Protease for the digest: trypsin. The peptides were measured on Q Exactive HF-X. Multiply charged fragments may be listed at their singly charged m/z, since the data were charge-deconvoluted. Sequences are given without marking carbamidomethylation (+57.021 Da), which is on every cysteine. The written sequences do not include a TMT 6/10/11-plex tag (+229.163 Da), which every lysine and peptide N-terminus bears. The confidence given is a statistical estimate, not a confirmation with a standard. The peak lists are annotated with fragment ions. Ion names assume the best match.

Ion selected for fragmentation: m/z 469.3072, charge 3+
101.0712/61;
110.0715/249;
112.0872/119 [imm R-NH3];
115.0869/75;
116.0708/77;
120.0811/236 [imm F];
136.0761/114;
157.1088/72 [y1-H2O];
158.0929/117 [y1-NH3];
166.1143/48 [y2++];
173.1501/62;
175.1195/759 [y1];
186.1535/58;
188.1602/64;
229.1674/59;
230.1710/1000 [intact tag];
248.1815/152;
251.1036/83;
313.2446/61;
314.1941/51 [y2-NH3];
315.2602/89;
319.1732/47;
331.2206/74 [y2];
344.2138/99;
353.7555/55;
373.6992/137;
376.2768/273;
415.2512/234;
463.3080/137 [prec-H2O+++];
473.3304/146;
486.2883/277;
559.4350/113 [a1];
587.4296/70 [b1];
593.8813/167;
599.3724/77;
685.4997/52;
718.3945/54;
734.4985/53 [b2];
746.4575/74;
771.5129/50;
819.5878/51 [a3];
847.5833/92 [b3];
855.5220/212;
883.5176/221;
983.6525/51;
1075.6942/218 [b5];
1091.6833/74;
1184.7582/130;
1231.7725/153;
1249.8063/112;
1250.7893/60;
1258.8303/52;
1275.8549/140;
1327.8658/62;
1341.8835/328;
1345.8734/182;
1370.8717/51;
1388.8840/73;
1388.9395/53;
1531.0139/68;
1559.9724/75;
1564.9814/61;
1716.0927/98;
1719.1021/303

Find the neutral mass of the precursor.
1404.900 Da, the result of (m/z minus 1.00728) times 3.

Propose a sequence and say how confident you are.
KFLLDRR - fairly high, 95%

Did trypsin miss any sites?
Missed after K1 and R6; count 2.

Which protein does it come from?
Eukaryotic translation initiation factor 4E-binding protein 2 (EIF4EBP2, Q13542), residues 57 to 63.

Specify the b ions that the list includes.
b1, b2, b3 and b5.